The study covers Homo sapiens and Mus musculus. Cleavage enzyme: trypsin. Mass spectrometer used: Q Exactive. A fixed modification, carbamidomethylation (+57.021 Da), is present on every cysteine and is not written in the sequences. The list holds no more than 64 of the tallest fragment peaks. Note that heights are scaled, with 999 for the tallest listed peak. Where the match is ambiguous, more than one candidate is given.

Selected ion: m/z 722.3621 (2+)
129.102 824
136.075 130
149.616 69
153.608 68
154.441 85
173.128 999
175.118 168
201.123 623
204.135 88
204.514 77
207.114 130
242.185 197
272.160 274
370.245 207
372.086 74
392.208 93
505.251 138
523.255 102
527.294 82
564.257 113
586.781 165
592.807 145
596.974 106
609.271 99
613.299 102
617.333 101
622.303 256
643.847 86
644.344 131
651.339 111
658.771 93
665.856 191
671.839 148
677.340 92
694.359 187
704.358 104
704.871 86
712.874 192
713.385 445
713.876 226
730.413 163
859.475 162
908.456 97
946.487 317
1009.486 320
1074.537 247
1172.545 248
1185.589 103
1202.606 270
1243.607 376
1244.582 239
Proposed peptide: TVAYTEQKMTSGK [99%]
PTMs: none | Calculated mass: 1442.7075 Da | Cleavages seen: 9 of 12 | Protein match: Protein disulfide-isomerase A3 (PDIA3, P30101) | Protein's organism: Homo sapiens | Order not fixed by the main ion series: E6-Q7, T10-S11, G12-K13
Peaks accounted for:
173.13 a2
129.10 y1-H2O
201.12 b2
1243.61 y11
1009.49 y9
272.16 b3
622.30 y11²⁺
1172.55 y10
586.78 y10²⁺
671.84 y12²⁺
505.25 y9²⁺
136.08 Imm-Y
651.34 y6
613.30 y11-H2O²⁺
523.26 y5
908.46 y8
392.21 y4
204.14 y2